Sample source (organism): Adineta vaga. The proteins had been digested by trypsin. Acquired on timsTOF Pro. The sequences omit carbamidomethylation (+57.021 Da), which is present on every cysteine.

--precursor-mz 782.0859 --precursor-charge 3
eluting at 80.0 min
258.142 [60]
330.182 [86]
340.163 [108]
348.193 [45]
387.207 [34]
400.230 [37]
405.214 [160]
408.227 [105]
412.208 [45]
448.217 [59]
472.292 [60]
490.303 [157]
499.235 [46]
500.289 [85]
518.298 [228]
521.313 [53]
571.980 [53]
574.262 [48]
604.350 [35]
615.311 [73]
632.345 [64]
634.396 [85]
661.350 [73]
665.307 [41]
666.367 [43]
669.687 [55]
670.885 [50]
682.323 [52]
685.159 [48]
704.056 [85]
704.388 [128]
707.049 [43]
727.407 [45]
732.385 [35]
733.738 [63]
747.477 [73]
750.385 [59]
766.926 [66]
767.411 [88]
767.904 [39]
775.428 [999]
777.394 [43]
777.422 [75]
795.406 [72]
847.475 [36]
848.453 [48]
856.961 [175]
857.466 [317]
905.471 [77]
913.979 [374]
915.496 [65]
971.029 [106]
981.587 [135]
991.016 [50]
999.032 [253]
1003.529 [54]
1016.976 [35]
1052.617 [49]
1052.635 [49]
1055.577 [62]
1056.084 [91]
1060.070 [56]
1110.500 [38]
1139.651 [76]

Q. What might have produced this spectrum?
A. FSLGINYPNQASAPHLILGGFK
Probability: 99%

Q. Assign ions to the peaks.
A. 408.23 = y4; 521.31 = y5; 634.40 = y6; 747.48 = y7; 981.59 = y9; 1052.62 = y10; 1139.65 = y11; 775.43 = y15++; 856.96 = y16++; 913.98 = y17++; 999.03 = y19++; 1055.58 = y20++; 704.06 = y20+++; 348.19 = b3; 405.21 = b4; 518.30 = b5; 632.35 = b6; 795.41 = b7; 766.93 = y15-NH3++; 848.45 = y16-NH3++; 905.47 = y17-NH3++; 330.18 = b3-H2O; 387.21 = b4-H2O; 500.29 = b5-H2O; 615.31 = b6-NH3; 777.39 = b7-H2O; 490.30 = a5; 604.35 = a6; 767.41 = a7; 340.16 = int. PNQ; 448.22 = int. GINY; 704.39 = y20+++ isotope; 857.47 = y16++ isotope; 1056.08 = y20++ isotope